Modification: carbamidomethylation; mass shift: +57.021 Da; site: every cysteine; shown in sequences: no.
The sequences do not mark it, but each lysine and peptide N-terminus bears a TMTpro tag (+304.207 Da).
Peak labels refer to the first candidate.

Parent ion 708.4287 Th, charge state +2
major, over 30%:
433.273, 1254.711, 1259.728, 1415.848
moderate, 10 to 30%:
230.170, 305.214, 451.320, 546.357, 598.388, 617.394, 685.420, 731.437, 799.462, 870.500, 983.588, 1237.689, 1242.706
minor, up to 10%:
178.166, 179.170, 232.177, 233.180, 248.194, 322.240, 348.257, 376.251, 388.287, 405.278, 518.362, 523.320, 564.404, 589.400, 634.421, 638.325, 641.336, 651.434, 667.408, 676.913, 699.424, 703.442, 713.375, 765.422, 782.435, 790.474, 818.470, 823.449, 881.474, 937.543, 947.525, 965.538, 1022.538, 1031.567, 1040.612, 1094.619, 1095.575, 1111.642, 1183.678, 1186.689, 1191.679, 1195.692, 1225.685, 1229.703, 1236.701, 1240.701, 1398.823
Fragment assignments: 305.21 (tag ion), 405.28 (a1), 433.27 (b1), 451.32 (y1), 518.36 (a2), 546.36 (b2), 589.40 (a3), 598.39 (y2), 617.39 (b3), 667.41 (y3-H2O), 685.42 (y3), 699.42 (prec-H2O++), 703.44 (a4), 731.44 (b4), 782.44 (y4-NH3), 790.47 (a5), 799.46 (y4), 818.47 (b5), 870.50 (y5), 937.54 (a6), 947.53 (b6-H2O), 965.54 (b6), 983.59 (y6), 1415.85 (prec)
Likeliest peptide: QLANSFK - very strong, 99%
Elemental formula: C52[13C]14H108N12[15N]4O17; Monoisotopic mass: 1414.8429 Da; Error: -0.1 ppm; Explained intensity: 54%; Backbone bonds with an ion: 6 of 6; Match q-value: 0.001; Order taken from the database: none

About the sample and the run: The specimen is from Python bivittatus. Experimental condition: material: heart ventricle tissue; mixed: pooled feeding timepoints (TMT multiplex). For digestion, trypsin was used. Acquisition instrument: Q Exactive HF-X. Charge deconvolution was applied to those fragments whose charge was readable.